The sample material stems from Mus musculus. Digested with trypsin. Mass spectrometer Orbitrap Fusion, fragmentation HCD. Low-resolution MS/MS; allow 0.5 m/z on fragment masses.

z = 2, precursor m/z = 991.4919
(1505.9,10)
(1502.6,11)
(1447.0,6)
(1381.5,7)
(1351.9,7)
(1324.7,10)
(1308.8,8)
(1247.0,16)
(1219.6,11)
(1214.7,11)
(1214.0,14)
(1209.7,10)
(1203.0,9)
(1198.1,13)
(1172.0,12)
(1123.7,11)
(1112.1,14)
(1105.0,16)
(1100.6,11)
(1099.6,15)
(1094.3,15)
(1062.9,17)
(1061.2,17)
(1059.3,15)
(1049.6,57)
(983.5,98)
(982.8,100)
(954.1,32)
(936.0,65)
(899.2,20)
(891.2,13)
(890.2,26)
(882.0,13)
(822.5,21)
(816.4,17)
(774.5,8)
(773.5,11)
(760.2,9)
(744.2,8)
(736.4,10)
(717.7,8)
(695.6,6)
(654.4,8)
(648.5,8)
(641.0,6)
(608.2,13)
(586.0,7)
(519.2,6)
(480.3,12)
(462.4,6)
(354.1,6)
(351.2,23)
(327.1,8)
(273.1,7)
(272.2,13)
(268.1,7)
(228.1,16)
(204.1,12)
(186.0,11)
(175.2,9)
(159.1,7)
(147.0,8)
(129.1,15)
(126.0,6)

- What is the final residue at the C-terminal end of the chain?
  Lysine, K.

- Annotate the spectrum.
  147.0 (y_1 +K); 204.1 (y_2 +G); 351.2 (y_3 +F); 480.3 (y_4 +E); 608.2 (y_5 +K); 1209.7 (y_10); 1324.7 (y_11 +D); 899.2 (y_15 2+); 186.0 (b_2 +NA); 773.5 (b_7); 1502.6 (b_13); 816.4 (b_14 2+ +E); 129.1 (y_1-H2O); 462.4 (y_4-H2O); 641.0 (b_6-NH3); 890.2 (b_15 2+ or y_15-H2O 2+); 982.8 (precursor-H2O 2+)

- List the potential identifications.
  NATNEQDLANRFKEFGK
Confidence: near certain, 99%

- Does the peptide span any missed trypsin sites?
  The number of missed sites is 2: after R11 and K13.

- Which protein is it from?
  Catenin alpha-2 (Ctnna2, Q61301), residues 165 to 181.

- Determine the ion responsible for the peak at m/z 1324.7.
  m/z 1324.7 is labelled y_11, which refers to the last 11 residues (DLANRFKEFGK), charge 1+.

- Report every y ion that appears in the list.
  y1, y2, y3, y4, y5, y10, y11 and y15.